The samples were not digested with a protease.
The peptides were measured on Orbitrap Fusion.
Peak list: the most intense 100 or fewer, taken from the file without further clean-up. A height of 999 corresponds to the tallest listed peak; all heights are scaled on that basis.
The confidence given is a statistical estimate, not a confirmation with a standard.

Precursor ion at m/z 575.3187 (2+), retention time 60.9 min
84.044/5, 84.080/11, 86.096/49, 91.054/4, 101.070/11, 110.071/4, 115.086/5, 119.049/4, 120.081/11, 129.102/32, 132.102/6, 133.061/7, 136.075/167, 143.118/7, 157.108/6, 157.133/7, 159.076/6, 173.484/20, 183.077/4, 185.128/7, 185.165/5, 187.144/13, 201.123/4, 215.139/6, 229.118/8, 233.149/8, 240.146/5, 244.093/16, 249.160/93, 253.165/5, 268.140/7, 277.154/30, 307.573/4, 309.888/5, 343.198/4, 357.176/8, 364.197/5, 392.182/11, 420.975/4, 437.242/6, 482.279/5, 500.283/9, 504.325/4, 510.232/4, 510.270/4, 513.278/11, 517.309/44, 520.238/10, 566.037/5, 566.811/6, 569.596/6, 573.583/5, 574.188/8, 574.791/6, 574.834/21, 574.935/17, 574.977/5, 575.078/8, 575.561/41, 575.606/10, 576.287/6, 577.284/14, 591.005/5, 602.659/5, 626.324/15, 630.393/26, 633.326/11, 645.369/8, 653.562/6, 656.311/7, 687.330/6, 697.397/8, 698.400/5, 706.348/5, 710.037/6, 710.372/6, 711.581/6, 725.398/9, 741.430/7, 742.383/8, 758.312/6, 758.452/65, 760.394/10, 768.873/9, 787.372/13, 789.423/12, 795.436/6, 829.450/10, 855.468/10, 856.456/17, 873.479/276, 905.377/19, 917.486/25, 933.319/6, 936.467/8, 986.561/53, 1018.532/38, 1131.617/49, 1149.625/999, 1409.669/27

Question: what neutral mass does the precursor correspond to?
In daltons, 1148.623, from (m/z − 1.00728) × 2.

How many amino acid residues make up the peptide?
9 residues in total.

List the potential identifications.
YLDQIRQTI
Est. probability: 99%

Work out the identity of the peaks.
imm Q-NH3: 84.044
imm L/I: 86.096
imm Q: 101.070
y1: 132.102
imm Y: 136.075
int LD-CO: 201.123
y2-H2O: 215.139
int LD: 229.118
y2: 233.149
int DQ: 244.093
a2: 249.160
b2: 277.154
y3-H2O: 343.198
int LDQ: 357.176
b3: 392.182
y7(2+): 437.242
y4-NH3: 500.283
int DQIR: 513.278
y4: 517.309
b4: 520.238
y5: 630.393
b5: 633.326
y6-NH3: 741.430
y6: 758.452
b6: 789.423
y7-H2O: 855.468
y7-NH3: 856.456
y7: 873.479
b7: 917.486
y8: 986.561
b8: 1018.532
precursor: 1149.625

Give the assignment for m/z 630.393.
Ion: y5. m/z: 630.393. Corresponds to the last 5 residues (IRQTI), charge 1+.

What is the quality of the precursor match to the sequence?
Compared with the calculated m/z (575.3168), the error amounts to +3.4 ppm.

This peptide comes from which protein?
Histone deacetylase 3 (HDAC3, O15379), residues 354 to 362.